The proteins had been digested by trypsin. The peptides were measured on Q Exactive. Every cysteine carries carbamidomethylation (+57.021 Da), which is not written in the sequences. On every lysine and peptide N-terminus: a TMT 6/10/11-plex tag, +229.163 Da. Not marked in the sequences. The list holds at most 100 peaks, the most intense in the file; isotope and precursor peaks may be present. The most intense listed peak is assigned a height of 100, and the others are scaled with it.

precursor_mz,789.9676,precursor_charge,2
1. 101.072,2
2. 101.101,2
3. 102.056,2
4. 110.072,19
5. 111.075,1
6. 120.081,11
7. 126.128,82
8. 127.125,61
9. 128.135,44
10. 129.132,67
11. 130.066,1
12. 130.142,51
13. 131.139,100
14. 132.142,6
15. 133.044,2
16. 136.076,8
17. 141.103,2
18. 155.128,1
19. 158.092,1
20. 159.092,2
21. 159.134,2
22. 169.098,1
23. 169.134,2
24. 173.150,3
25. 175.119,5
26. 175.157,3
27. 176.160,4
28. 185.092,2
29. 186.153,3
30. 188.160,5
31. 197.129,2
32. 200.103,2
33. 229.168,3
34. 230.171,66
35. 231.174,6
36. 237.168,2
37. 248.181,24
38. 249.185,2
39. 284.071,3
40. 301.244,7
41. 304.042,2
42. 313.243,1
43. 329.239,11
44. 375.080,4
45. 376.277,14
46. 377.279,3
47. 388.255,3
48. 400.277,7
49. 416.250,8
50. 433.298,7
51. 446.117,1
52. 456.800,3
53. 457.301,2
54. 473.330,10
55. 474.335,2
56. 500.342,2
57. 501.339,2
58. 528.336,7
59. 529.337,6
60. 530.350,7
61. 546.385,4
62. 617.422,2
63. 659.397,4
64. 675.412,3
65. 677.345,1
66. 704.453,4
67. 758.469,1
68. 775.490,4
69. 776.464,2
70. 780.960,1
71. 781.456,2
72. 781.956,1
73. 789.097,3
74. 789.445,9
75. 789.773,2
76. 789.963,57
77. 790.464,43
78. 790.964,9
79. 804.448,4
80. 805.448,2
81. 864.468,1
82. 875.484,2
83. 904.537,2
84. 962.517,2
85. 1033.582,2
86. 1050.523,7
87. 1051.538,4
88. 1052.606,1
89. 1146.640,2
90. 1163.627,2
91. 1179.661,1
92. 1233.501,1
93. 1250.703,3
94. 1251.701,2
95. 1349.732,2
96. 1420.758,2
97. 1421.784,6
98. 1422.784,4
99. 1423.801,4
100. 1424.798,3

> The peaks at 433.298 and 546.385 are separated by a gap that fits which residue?
The gap amounts to 113.087; the matching residue is leucine or isoleucine (L/I) at residue mass 113.084.

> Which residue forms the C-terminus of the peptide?
It is lysine (K).

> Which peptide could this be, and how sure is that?
VAQFEASALGK 0.99

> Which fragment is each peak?
y1 376.28, y2 433.30, y3 546.39, y4 617.42, y5 704.45, y6 775.49, y7 904.54, y9 1179.66, y10 1250.70, b1 329.24, b2 400.28, b3 528.34, b5 804.45, b6 875.48, b7 962.52, b9 1146.64, y6-NH3 758.47, y8-H2O 1033.58, a1 301.24, a3 500.34, p-H2O++ 780.96, p-NH3++ 781.46, imm. Q 101.07, imm. E 102.06, imm. F 120.08, tag ion 230.17, reporter 126.13, reporter 127.13, reporter 128.14, reporter 129.13, reporter 130.14, reporter 131.14, reporter iso1 132.14, tag ion iso1 231.17, y1 iso1 377.28, p-NH3++ iso1 781.96, b5 iso1 805.45, y10 iso1 1251.70

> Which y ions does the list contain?
y1, y2, y3, y4, y5, y6, y7, y9 and y10.

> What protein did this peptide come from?
Apolipoprotein A-I (APOA1, P15497), residues 53 to 63.

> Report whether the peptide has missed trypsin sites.
No missed sites.